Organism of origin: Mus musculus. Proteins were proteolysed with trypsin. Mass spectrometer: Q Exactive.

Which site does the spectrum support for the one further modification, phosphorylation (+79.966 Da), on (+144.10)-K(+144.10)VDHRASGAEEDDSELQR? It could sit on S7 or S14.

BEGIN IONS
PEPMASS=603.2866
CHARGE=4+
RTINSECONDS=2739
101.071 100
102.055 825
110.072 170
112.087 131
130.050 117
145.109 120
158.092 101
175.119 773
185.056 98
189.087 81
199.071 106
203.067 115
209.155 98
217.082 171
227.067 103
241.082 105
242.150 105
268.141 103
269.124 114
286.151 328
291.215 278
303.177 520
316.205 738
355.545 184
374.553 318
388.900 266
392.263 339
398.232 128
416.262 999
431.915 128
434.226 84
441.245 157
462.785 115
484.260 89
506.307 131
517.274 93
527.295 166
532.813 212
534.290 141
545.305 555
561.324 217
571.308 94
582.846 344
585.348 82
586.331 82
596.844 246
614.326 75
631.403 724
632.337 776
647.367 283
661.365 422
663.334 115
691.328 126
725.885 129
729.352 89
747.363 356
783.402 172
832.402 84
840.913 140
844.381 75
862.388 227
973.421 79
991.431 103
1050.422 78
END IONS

Position of the modification: S7. Written out: (+144.10)-K(+144.10)VDHRAS(+79.97)GAEEDDSELQR. Ion(s) y5 at 632.337, y6 at 747.363 and y7 at 862.388: match for S7, no match for S14.

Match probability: 0.99
Peak annotations: imm. Q 101.071 | imm. E 102.055 | imm. H 110.072 | imm. R-NH3 112.087 | tag ion 145.109 | y1-NH3 158.092 | y1 175.119 | int DS-H2O 185.056 | int SE-CO 189.087 | int SE-H2O 199.071 | int DS 203.067 | b1²⁺ 209.155 | int SE 217.082 | int LQ 242.150 | y2-NH3 286.151 | y2 303.177 | b3²⁺ 316.205 | y3 416.262 | b5²⁺ 462.785 | y4-H2O 527.295 | b7-H3PO4²⁺ 532.813 | y4 545.305 | b8-H3PO4²⁺ 561.324 | b9-H3PO4²⁺ 596.844 | y5-H2O 614.326 | b3 631.403 | y5 632.337 | b10-H3PO4²⁺ 661.365 | b11-H3PO4²⁺ 725.885 | y6-H2O 729.352 | y6 747.363 | b12-H3PO4²⁺ 783.402 | b13-H3PO4²⁺ 840.913 | y7-H2O 844.381 | y7 862.388 | y8-H2O 973.421 | y8 991.431